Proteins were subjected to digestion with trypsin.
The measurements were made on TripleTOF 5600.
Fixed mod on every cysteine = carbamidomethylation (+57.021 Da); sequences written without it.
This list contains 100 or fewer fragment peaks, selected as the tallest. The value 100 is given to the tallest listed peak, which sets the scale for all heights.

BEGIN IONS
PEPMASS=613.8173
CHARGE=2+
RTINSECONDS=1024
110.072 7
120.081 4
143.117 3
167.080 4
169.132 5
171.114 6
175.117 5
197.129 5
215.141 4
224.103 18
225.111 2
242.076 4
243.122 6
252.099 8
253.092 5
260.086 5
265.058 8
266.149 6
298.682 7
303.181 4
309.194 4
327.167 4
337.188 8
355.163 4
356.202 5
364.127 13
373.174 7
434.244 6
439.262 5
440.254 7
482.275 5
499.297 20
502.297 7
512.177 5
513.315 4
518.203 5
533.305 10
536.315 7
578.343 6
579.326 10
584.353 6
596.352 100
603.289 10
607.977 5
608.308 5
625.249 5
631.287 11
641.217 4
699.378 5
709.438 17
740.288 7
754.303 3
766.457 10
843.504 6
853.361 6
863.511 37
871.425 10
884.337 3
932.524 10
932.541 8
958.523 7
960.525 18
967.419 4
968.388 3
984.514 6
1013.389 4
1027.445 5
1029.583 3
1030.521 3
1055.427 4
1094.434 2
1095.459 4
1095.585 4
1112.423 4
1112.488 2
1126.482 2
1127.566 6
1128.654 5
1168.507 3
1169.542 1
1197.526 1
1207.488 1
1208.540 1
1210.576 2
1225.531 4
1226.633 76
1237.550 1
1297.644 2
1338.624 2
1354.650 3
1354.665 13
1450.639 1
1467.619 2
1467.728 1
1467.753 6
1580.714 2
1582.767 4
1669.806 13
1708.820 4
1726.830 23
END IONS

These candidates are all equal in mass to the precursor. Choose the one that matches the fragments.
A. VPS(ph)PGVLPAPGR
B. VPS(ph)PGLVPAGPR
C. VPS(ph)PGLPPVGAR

The answer is C. Matches among the b and y ions: 9 for A, 12 for B and 14 for C.

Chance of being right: 99%
What each peak is:
m/z 175.117: y1
m/z 303.181: y3
m/z 499.297: y5
m/z 596.352: y6
m/z 298.682: y6^2
m/z 709.438: y7
m/z 766.457: y8
m/z 863.511: y9
m/z 1030.521: y10
m/z 1127.566: y11
m/z 197.129: b2
m/z 364.127: b3
m/z 518.203: b5
m/z 631.287: b6
m/z 482.275: y5-17
m/z 579.326: y6-17
m/z 932.524: y10-98
m/z 1029.583: y11-98
m/z 266.149: b3-98
m/z 533.305: b6-98
m/z 169.132: a2
m/z 603.289: a6
m/z 1226.633: prec
Likely interfering peptide: LGSDIGSDHDEVINQIK/3 at m/z 613.98, with b2 171.114, b4 373.174, y4 502.297, y8 958.523, y9 1095.585, b12 1225.531, y11 1297.644, b13 1338.624, y12 1354.665, y13 1467.753, b15 1580.714, y14 1582.767, y15 1669.806, y16 1726.830